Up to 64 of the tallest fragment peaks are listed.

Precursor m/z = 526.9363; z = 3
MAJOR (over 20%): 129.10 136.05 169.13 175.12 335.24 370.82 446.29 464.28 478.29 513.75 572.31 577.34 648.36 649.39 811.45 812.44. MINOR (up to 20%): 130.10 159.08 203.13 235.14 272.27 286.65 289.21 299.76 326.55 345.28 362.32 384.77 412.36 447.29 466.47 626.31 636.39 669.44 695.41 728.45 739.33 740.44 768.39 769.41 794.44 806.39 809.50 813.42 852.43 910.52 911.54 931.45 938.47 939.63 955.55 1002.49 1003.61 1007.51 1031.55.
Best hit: GEKEQPVYAMTGLR
Confidence: firm
Elemental formula: C68H111N19O22S; Intensity explained: 61%; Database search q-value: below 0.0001; Species: Mus musculus
Ions assigned:
| m/z | ion |
|---|---|
| 136.05 | imm. Y |
| 159.08 | a2+ |
| 169.13 | b2-H2O+ |
| 175.12 | y1+ |
| 286.65 | b5++ |
| 289.21 | y5++ |
| 335.24 | b6++ |
| 345.28 | y3+ |
| 384.77 | b7++ |
| 446.29 | y4+ |
| 447.29 | y4+ M+1 |
| 466.47 | b8++ |
| 572.31 | b5+ |
| 577.34 | y5+ |
| 648.36 | y6+ |
| 649.39 | y6+ M+1 |
| 669.44 | b6+ |
| 768.39 | b7+ |
| 769.41 | b7+ M+1 |
| 794.44 | y7-NH3+ |
| 811.45 | y7+ |
| 812.44 | y7+ M+1 |
| 910.52 | y8+ |
| 911.54 | y8+ M+1 |
| 931.45 | b8+ |
| 1002.49 | b9+ |
| 1003.61 | b9+ M+1 |
| 1007.51 | y9+ |

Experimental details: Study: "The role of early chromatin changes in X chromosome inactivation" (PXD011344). Sampled organism(s): Mus musculus. The study examines the order of chromatin and transcription changes during X chromosome loss of activity, induced by doxycycline-driven Xist expression in female mouse embryonic stem cells. To find HDAC3 interaction partners, anti-FLAG immunoprecipitations from endogenously 3xFLAG-tagged HDAC3 cells were compared with untagged parental cells by label-free mass spectrometry, in five replicates each. The sample: strain: TX1072 female embryonic stem cell line or derived clone; material: embryonic stem cell nuclear extract; extract: anti-FLAG immunoprecipitation, on-bead digest. For digestion, trypsin was used. The mass spectrometer used was Orbitrap Fusion, with HCD as the fragmentation method. The fragment scans are low resolution (about ±0.5 m/z).